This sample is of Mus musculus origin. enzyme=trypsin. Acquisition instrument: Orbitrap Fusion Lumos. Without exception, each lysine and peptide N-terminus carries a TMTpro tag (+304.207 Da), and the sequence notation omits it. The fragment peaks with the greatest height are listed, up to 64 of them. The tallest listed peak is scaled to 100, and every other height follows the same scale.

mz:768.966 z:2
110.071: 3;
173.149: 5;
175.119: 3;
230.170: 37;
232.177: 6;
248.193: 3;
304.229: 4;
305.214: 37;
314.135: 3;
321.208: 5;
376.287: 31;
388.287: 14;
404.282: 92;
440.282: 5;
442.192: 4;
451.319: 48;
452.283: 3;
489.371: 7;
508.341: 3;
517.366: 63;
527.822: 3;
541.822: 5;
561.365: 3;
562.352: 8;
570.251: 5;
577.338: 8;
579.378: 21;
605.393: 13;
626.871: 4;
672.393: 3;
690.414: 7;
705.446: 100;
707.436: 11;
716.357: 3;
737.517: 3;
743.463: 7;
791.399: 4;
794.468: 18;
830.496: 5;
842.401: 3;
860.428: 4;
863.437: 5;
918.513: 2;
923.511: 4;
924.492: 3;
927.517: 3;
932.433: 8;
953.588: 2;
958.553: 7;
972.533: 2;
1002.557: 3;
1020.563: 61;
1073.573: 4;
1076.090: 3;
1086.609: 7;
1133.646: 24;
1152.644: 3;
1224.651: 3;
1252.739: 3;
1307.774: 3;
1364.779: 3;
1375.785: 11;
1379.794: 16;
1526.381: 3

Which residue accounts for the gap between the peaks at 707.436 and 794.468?
With a residue mass of 87.032, serine (S) matches the gap of 87.032.

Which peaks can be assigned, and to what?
{"y1 +K": 451.319, "y2 +Q": 579.378, "y3 +Q": 707.436, "y4 +S": 794.468, "y5 +E": 923.511, "y6 +P": 1020.563, "y7 +L": 1133.646, "b1 +V": 404.282, "b2 +L": 517.366, "b4 +PE": 743.463, "b5 +S": 830.496, "b6 +Q": 958.553, "b7 +Q": 1086.609, "y2-H2O": 561.365, "y2-NH3": 562.352, "y3-NH3": 690.414, "y6-H2O": 1002.557, "a1": 376.287, "a2": 489.371, "internal-PES": 314.135, "internal-PESQ": 442.192, "internal-PESQQ": 570.251, "intact tag": 305.214}

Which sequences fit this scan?
- VLPESQQK [0.99]

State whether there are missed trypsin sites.
Zero.

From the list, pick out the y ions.
y1, y2, y3, y4, y5, y6 and y7.

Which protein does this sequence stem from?
Ectonucleoside triphosphate diphosphohydrolase 4 (Entpd4, Q9DBT4), residues 184 to 191 (not unique: other genes encoding it, 2).

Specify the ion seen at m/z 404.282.
mz=404.282; ion=b1; description=the first residue (V), charge 1+